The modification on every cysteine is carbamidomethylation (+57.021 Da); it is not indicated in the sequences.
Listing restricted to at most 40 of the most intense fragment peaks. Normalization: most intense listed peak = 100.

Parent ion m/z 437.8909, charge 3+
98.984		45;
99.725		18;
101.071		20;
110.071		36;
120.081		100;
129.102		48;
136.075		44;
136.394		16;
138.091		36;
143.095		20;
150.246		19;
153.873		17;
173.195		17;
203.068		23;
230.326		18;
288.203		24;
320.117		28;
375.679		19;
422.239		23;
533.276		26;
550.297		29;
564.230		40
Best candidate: VSDFDVVQFQK
Est. probability: 0.90
PTMs: none | Elemental formula: C60H90N14O19 | Monoisotopic mass: 1310.6507 Da | Precursor error: +0.2 ppm | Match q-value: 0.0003 | Protein match: Aminopeptidase N (Fjoh_2928, A5FFR3) | Residues: 413-423 | Protein's organism: Flavobacterium johnsoniae
Ion assignments:
98.984		45 = unassigned;
99.725		18 = unassigned;
101.071		20 = imm Q;
110.071		36 = unassigned;
120.081		100 = imm F;
129.102		48 = y1-H2O;
136.075		44 = unassigned;
136.394		16 = unassigned;
138.091		36 = y2 2+;
143.095		20 = unassigned;
150.246		19 = unassigned;
153.873		17 = unassigned;
173.195		17 = unassigned;
203.068		23 = unassigned;
230.326		18 = unassigned;
288.203		24 = unassigned;
320.117		28 = unassigned;
375.679		19 = unassigned;
422.239		23 = y3;
533.276		26 = y4-NH3;
550.297		29 = y4;
564.230		40 = b5

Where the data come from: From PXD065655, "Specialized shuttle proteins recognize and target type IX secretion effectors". The sample is from Flavobacterium johnsoniae. Conditions of this sample: strain: CJ1827 (streptomycin-resistant derivative of ATCC 17061); material: cell lysate; medium: Casitone Yeast Extract (CYE); extract: anti-GFP co-immunoprecipitation after DSSO cross-linking. Proteins were digested with trypsin. Analysis was carried out on Q Exactive Plus. These are deconvoluted peaks, so an ion of higher charge, the precursor included, can appear at its 1+ m/z.